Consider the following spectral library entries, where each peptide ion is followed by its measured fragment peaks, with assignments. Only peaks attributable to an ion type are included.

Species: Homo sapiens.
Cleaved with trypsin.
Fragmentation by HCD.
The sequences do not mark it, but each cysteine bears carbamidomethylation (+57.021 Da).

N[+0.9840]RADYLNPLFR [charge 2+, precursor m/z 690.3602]
120.082	27	Imm-F
136.076	32	Imm-Y
158.093	6	y1-NH3
175.120	83	y1
228.135	6	LN internal
255.109	24	b2-NH3
272.136	7	b2
305.161	6	y2-NH3
322.189	5	y2
343.172	21	b3
441.172	13	b4-NH3
458.201	60	b4
515.299	20	y4-NH3
532.326	42	y4
621.260	6	b5
624.330	6	y10-NH3²⁺
629.339	6	y5-NH3
632.847	100	y10²⁺
646.374	20	y5
681.847	17	p-NH3²⁺
734.359	8	b6
759.455	19	y6
848.391	47	b7
922.521	84	y7
1037.549	13	y8
1058.536	13	b9
1108.593	24	y9
1177.612	15	a10
1205.603	8	b10
Reliability: 99%

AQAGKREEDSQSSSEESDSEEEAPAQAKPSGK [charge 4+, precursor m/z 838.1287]
241.082	5	EE-H2O internal
259.092	9	EE internal
271.140	4	b3
297.156	7	PAQ internal
346.125	3	SEE internal
368.193	6	APAQ internal
388.219	29	y4
442.254	48	y9²⁺
477.773	15	y10²⁺
493.240	7	b9²⁺
496.288	10	PAQAK internal
516.315	8	y5
542.294	3	y11²⁺
587.352	10	y6
600.784	8	b11²⁺
606.815	4	y12²⁺
644.300	7	b12²⁺
670.283	3	b19³⁺
687.817	6	b13²⁺
698.383	3	y7-NH3
714.853	5	y14²⁺
715.411	8	y7
731.333	4	b14²⁺
756.312	4	b21³⁺
786.448	10	y8
795.855	12	b15²⁺
799.327	3	b22³⁺
815.884	5	y16²⁺
833.629	8	p-H2O⁴⁺
833.879	16	p-NH3⁴⁺
834.129	17	p-NH3⁴⁺ iso1
860.375	17	b16²⁺
880.405	6	y17²⁺
883.500	100	y9
903.892	7	b17²⁺
944.927	4	y18²⁺
952.402	4	b18-H2O²⁺
954.539	20	y10
961.405	25	b18²⁺
985.473	6	b9
988.441	9	y19²⁺
995.917	10	b19-H2O²⁺
1004.922	13	b19²⁺
1027.127	3	y29³⁺
1031.959	8	y20²⁺
1050.806	10	y30³⁺
1060.438	7	b20-H2O²⁺
1069.443	29	b20²⁺
1075.473	11	y21²⁺
1083.582	12	y11
1124.959	4	b21-H2O²⁺
1133.964	25	b21²⁺
1183.019	4	y23²⁺
1189.480	4	b22-H2O²⁺
1198.486	24	b22²⁺
1212.624	7	y12
1225.000	5	b23-H2O²⁺
1234.004	26	b23²⁺
1382.084	3	b26²⁺
1417.597	4	b27²⁺
Reliability: 99%

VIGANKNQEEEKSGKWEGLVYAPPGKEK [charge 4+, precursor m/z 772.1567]
213.160	15	b2
270.181	5	b3
328.192	18	y6²⁺
363.711	3	y7²⁺
380.229	7	PPGK internal
445.243	3	y8²⁺
494.778	3	y9²⁺
558.325	14	y5
637.367	7	y6-H2O
655.378	100	y6
700.025	4	b19³⁺
714.362	3	b13²⁺
719.117	4	y26⁴⁺
719.368	7	y26⁴⁺ iso1
719.619	5	y26⁴⁺ iso2
726.415	30	y7
733.047	6	b20³⁺
747.390	4	y27⁴⁺
747.639	5	y27⁴⁺ iso1
767.903	4	p-NH3⁴⁺
768.153	3	p-NH3⁴⁺ iso1
787.403	3	b21³⁺
806.920	3	b15²⁺
811.081	4	b22³⁺
873.467	4	y16²⁺
889.478	52	y8
915.801	3	y24³⁺
954.502	3	b9
958.488	36	y26³⁺
964.481	5	b17²⁺
983.986	3	b18-H2O²⁺
984.484	4	b18-NH3²⁺
988.548	18	y9
992.991	22	b18²⁺
996.181	3	y27³⁺
1049.534	13	b19²⁺
1083.546	3	b10
1099.069	10	b20²⁺
1131.071	3	y20²⁺
1158.661	6	y11
1180.599	3	b21²⁺
1212.589	3	b11
1216.119	7	b22²⁺
Reliability: 99%

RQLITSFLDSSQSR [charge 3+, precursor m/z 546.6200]
207.113	5	SF-CO internal
229.118	5	LD internal
235.109	4	SF internal
262.152	3	y2
306.696	4	b5²⁺
341.204	4	b6-H2O²⁺
390.208	4	y3
398.253	10	b3
477.242	17	y4
511.332	11	b4
564.274	50	y5
594.375	5	b5-H2O
612.391	5	b5
661.285	5	y6-H2O
679.300	100	y6
681.403	27	b6-H2O
699.417	44	b6
792.382	33	y7
818.488	25	a7
846.481	70	b7
939.453	5	y8
Reliability: 90%